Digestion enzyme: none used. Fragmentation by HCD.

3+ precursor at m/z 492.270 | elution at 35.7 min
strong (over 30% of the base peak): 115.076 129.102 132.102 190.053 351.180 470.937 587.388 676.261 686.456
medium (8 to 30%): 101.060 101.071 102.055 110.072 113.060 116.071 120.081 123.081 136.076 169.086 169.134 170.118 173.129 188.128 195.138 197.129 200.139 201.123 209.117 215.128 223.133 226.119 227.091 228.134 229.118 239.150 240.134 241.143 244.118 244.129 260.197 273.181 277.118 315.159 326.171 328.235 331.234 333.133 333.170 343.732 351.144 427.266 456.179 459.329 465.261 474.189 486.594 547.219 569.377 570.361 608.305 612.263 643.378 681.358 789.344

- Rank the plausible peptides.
  1. [+42.0106]-M[+15.9949]DKNELVQKAKL - 0.99

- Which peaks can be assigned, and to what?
  132.102 -> y1, 260.197 -> y2, 331.234 -> y3, 459.329 -> y4, 587.388 -> y5, 686.456 -> y6, 343.732 -> y6++, 643.378 -> y11++, 190.053 -> b1, 547.219 -> b4, 676.261 -> b5, 789.344 -> b6, 608.305 -> b10++, 570.361 -> y5-NH3, 612.263 -> b5-CH4SO, 470.937 -> precursor-CH4SO+++, 486.594 -> precursor-NH3+++, 328.235 -> internal KAK, 427.266 -> internal VQKA, 101.071 -> Imm-Q, 102.055 -> Imm-E

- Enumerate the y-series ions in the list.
  y1, y2, y3, y4, y5, y6 and y11.

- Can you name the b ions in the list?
  b1, b4, b5, b6 and b10.